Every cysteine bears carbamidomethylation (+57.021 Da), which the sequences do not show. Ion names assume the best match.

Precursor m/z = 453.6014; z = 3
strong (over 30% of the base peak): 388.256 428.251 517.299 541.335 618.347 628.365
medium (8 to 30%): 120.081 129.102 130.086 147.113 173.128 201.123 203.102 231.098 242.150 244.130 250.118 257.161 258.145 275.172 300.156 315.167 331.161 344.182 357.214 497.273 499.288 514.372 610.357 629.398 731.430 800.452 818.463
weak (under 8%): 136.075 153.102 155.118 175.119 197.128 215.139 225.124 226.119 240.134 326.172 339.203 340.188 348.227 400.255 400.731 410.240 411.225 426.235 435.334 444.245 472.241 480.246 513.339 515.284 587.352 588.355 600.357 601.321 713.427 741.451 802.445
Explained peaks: 147.113 is y(1), 275.172 is y(2), 388.256 is y(3), 517.299 is y(4), 618.347 is y(5), 731.430 is y(6), 818.463 is y(7), 244.130 is b(2), 357.214 is b(3), 428.251 is b(4), 541.335 is b(5), 628.365 is b(6), 741.451 is b(7), 129.102 is y(1)-H2O, 130.086 is y(1)-NH3, 257.161 is y(2)-H2O, 258.145 is y(2)-NH3, 499.288 is y(4)-H2O, 601.321 is y(5)-NH3, 713.427 is y(6)-H2O, 800.452 is y(7)-H2O, 400.731 is y(7)-H2O(2+), 226.119 is b(2)-H2O, 339.203 is b(3)-H2O, 340.188 is b(3)-NH3, 410.240 is b(4)-H2O, 411.225 is b(4)-NH3, 610.357 is b(6)-H2O, 400.255 is a(4), 513.339 is a(5), 173.128 is LS-CO internal, 197.128 is LT-H2O internal, 201.123 is LS internal, 203.102 is TE-CO internal, 215.139 is LT internal, 231.098 is TE internal, 242.150 is LQ internal, 300.156 is DIA internal, 326.172 is LTE-H2O internal, 344.182 is LTE internal, 472.241 is TELQ internal
What it could be:
1. KDIALSLTELQK (confidence 99%)
Modified residues: none
Chemical formula: C60H107N15O20
Precursor error: +0.5 ppm
Matched intensity: 80%
Backbone bonds with an ion: 10 of 11
Protein match: ATP synthase subunit gamma, mitochondrial (KIW84_040333, A0A9D4X9X4)
Location: 164-175
Organism: Pisum sativum

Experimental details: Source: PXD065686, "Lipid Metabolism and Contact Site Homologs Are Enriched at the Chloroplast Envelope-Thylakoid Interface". Taxon: Lathyrus oleraceus. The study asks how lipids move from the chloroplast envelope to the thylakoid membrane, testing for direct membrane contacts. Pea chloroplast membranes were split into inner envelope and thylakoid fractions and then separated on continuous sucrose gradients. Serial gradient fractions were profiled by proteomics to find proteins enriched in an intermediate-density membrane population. Recorded for this sample: material: chloroplast membrane fraction; extract: sucrose gradient membrane fraction, in-gel tryptic digest. Digested with trypsin. MS/MS acquired on Orbitrap Eclipse.